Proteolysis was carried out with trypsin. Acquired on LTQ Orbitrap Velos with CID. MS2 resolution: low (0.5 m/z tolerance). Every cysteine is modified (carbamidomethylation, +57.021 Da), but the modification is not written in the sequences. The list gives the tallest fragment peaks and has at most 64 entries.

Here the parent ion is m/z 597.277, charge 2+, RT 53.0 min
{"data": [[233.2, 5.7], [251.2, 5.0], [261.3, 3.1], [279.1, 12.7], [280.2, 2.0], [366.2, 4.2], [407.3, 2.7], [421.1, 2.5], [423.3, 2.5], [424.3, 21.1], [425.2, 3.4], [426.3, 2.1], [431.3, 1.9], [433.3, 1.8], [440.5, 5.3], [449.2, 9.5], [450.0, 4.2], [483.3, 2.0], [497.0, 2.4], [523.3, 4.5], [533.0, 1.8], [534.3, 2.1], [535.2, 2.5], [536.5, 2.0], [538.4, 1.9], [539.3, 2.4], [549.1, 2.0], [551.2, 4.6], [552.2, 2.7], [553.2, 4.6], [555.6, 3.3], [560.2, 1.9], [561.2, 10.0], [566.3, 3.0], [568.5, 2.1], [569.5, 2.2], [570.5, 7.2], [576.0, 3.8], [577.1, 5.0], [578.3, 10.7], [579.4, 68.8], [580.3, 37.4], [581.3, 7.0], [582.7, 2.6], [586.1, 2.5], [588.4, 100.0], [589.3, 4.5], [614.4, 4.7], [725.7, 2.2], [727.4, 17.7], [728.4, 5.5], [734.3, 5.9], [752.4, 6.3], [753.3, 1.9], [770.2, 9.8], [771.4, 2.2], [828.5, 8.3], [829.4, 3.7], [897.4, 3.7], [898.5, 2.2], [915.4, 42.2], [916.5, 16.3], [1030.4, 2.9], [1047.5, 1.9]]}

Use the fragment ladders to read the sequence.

The precursor m/z of 597.277 at charge 2+ translates to a neutral mass of 1192.539 Da.

y ions, from the C-terminus, starting at water plus a proton (19.018):
y2 261.3: +242.3 = a gap consistent with E + L/I, or K/Q + N
y3 424.3: +163.0 = Y
y4 523.3: +99.0 = V
y5 580.3: +57.0 = G
y6 727.4: +147.1 = F
y7 828.5: +101.1 = T
y8 915.4: +86.9 = S
Gap from the last y ion to MH+: 278.1 = a gap consistent with D + Y, or F + M, or M + M(+15.99)

Start at 1.007 (a proton) and follow the b series from the N-terminus:
b2 279.1: +278.1 = a gap consistent with D + Y, or F + M, or M + M(+15.99)
b3 366.2: +87.1 = S
b5 614.4: +248.2 = a gap consistent with F + T, or M(+15.99) + T
b? 770.2: +155.8 = a gap consistent with R, or G + V
b? 1047.5: +277.3 = a gap consistent with N + Y
The gap from the last b ion to the whole peptide (MH+, less water) is 128.0, which corresponds to K/Q

Joining the ladders at b 1047.5 and y 261.3: 114.2 = N

Together the steps give <gap 278.1>STFGVYN(K/Q), with each open stretch written as its mass.

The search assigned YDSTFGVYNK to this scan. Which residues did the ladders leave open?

The gap of 278.1 is YD, calculated 278.090.
Peptide mass: 1192.540 Da (calculated).

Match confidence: 99%
Peak labels: y2 = 261.3, b2 = 279.1, b3 = 366.2, y3-NH3 = 407.3, y3 = 424.3, y3 isotope = 425.2, b4-H2O = 449.2, y4 = 523.3, y5 = 580.3, y5 isotope = 581.3, precursor-H2O++ = 588.4, b5 = 614.4, y6 = 727.4, y6 isotope = 728.4, b7-H2O = 752.4, b7 = 770.2, b7 isotope = 771.4, y7 = 828.5, y7 isotope = 829.4, y8-H2O = 897.4, y8 = 915.4, y8 isotope = 916.5, b9 = 1047.5